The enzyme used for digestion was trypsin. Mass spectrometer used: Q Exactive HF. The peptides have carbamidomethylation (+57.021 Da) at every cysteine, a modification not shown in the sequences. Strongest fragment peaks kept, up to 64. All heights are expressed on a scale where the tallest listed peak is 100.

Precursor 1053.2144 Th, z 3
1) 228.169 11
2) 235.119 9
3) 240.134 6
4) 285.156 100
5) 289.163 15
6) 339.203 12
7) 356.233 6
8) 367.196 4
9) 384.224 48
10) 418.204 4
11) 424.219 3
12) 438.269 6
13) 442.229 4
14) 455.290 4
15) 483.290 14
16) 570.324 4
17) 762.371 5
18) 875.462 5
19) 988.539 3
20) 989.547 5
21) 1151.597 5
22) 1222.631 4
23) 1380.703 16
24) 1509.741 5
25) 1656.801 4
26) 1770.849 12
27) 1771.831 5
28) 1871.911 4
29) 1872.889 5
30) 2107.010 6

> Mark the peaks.
285.156,b3
384.224,b4
1380.703,y13
289.163,y3
483.290,b5
1770.849,y16
228.169,internal VK
235.119,internal PH
1509.741,y14
762.371,y7
875.462,y8
1151.597,y10
367.196,b4-NH3
1222.631,y11
442.229,internal PGSVT
418.204,y4
1871.911,y17
1656.801,y15
988.539,y9

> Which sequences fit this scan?
1. GQVVVKPGSVTPHTNFEGTAYILSKEEGGR: 0.99

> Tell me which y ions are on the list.
y3, y4, y7, y8, y9, y10, y11, y13, y14, y15, y16 and y17.

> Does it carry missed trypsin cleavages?
Missed cleavages: 1; C-terminal to K25.